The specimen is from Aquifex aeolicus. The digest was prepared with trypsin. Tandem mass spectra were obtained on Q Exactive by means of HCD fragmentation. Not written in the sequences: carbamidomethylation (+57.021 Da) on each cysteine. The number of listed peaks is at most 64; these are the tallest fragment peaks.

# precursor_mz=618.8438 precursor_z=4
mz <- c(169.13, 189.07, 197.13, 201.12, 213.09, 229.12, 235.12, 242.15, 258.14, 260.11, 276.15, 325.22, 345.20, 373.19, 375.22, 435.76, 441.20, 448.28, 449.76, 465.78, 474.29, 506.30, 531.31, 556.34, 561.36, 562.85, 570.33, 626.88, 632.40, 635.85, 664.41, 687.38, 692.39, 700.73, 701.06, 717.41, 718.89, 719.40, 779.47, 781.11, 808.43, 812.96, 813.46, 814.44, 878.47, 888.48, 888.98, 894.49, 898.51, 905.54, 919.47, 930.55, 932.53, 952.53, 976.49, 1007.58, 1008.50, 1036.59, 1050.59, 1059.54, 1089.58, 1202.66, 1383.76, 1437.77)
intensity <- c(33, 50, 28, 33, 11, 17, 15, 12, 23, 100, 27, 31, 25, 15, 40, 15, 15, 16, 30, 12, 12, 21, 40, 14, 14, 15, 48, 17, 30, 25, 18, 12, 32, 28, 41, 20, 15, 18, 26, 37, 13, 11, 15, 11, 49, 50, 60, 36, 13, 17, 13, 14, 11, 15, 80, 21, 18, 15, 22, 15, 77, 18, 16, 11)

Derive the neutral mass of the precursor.
2471.346 Da, the result of (m/z minus 1.00728) times 4.

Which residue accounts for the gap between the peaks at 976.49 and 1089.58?
Delta = 113.09; match: leucine or isoleucine (L/I) (residue mass 113.08).

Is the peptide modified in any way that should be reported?
No, there is none to report.

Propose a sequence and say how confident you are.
{"MGALPVKPELPHILGSDVSGVVEK": "99%"}

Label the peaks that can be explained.
int(PV-CO) = 169.13, b2 = 189.07, int(PV) = 197.13, int(VE-CO) = 201.12, int(VE) = 229.12, int(PH) = 235.12, int(GAL) = 242.15, y2-H2O = 258.14, b3 = 260.11, y2 = 276.15, int(PVK) = 325.22, a4 = 345.20, b4 = 373.19, y3 = 375.22, y4 = 474.29, y5 = 531.31, b12 2+ = 635.85, int(PVKPEL) = 664.41, int(PELPHI) = 687.38, b13 2+ = 692.39, y20 3+ = 700.73, y20 3+ M+1 = 701.06, y7 = 717.41, y14 2+ = 718.89, y23 3+ = 781.11, b17 2+ = 878.47, y17 2+ = 888.48, y17 2+ M+1 = 888.98, y9 = 919.47, y18 2+ = 952.53, y10 = 976.49, b10 = 1036.59, y20 2+ = 1050.59, y11 = 1089.58, y12 = 1202.66
Likely interfering peptide: ETLDFALSTLK (2+, m/z 619.34): y4 = 448.28, y5 = 561.36, y6 = 632.40, y7 = 779.47, y8 = 894.49, y9 = 1007.58